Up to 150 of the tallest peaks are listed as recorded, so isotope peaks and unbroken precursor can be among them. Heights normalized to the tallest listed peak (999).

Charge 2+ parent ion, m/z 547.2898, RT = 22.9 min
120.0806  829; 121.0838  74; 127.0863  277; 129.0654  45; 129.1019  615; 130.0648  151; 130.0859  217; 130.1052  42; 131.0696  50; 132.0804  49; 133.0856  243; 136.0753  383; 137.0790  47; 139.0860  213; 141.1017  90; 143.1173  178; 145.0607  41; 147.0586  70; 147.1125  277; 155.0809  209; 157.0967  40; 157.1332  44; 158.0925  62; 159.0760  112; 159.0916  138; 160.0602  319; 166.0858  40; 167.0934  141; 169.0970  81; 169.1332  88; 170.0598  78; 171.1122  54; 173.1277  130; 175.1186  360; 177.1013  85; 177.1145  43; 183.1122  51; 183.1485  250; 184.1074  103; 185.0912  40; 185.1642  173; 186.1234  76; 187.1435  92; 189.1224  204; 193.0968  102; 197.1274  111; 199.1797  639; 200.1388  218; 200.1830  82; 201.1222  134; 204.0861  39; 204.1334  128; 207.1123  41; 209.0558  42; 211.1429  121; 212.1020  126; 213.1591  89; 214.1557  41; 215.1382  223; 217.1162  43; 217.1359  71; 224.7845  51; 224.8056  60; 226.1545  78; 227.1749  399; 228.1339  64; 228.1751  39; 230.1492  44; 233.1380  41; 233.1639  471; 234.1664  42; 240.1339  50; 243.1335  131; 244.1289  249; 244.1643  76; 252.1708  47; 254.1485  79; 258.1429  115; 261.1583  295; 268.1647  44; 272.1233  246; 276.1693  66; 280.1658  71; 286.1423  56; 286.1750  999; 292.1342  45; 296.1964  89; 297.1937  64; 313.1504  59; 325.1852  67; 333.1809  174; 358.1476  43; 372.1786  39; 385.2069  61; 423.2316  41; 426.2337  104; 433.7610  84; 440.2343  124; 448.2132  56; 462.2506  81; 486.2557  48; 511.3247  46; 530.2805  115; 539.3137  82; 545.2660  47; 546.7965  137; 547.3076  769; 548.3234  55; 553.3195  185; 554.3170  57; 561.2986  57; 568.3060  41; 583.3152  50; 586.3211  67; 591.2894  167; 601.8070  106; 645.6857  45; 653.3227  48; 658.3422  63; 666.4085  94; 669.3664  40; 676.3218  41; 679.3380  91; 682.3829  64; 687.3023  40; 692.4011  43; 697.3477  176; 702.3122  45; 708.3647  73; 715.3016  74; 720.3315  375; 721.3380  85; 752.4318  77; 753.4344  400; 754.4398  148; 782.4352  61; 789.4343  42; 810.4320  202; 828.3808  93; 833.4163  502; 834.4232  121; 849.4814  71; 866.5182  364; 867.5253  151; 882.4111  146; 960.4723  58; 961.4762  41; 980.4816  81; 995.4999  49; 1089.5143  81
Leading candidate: LFIEEIC[Propionamide]R
Probability correct: 0.75
Observed mass: 1092.565 Da
Assigned peaks: 120.0806 (immonium F), 121.0838 (immonium F isotope), 158.0925 (y1-NH3), 175.1186 (y1), 233.1639 (a2), 234.1664 (a2 isotope), 261.1583 (b2), 462.2506 (y3), 591.2894 (y4), 720.3315 (y5), 721.3380 (y5 isotope), 833.4163 (y6), 834.4232 (y6 isotope), 980.4816 (y7)

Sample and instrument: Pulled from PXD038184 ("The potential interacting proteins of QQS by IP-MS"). The sample was prepared from Arabidopsis thaliana. The study looks for proteins that interact with QQS during Arabidopsis pollen development. Anther proteins from wild type and from plants overexpressing tagged QQS (35S:QQS-Flag or 35S:QQS-GFP) at flower stages 12-15 were immunoprecipitated with anti-Flag or GFP-Trap beads and analysed by mass spectrometry. Sample details: material: anthers; time: flower stage 12-15; extract: immunoprecipitate. Proteins were cut into peptides with trypsin. Mass spectrometer: LTQ. Fragmentation method: HCD.